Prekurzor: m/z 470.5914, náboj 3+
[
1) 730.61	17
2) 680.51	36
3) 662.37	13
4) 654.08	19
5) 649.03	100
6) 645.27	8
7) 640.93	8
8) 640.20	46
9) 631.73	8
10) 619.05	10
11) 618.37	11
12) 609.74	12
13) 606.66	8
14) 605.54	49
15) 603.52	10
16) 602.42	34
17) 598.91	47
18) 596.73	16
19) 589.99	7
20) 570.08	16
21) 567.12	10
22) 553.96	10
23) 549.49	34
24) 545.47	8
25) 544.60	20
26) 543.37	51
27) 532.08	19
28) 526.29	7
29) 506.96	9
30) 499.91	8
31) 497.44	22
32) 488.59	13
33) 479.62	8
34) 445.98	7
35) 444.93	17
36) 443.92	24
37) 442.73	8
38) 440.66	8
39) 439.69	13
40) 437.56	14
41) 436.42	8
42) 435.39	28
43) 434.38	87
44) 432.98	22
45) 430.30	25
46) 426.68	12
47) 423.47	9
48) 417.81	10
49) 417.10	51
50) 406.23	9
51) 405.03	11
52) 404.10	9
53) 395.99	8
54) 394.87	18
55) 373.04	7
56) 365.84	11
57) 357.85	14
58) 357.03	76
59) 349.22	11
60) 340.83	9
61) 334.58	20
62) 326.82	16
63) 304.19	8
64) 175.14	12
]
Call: LSARDHQK(cam)LER
Assignment confidence: 90%
Other possibilities: none found
PTMs: carbamidomethylation on K8 | Formula: C58H100N22O19 | Calculated monoisotopic mass: 1408.7535 Da | Error: -0.8 ppm | Bonds covered: 9 of 10
Fragment annotation: 175.14 -> y1, 304.19 -> y2, 340.83 -> b6²⁺, 365.84 -> y5²⁺, 405.03 -> b7²⁺, 417.10 -> y3, 434.38 -> y6²⁺, 497.44 -> b8²⁺, 526.29 -> b5-NH3, 543.37 -> b5, 553.96 -> b9²⁺, 570.08 -> y8²⁺, 602.42 -> y4, 603.52 -> y4 13C, 605.54 -> y9²⁺, 618.37 -> b10²⁺, 649.03 -> y10²⁺, 680.51 -> b6, 730.61 -> y5

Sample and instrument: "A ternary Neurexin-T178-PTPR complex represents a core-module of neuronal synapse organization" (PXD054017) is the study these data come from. Species in the dataset: Mus musculus and Rattus norvegicus. Sample details: material: brain membrane fraction; treatment: affinity purification with anti-RTN4R; method: Orbitrap Elite, CID top10. Protein cleavage by trypsin. Fragment tolerance: 0.5 m/z.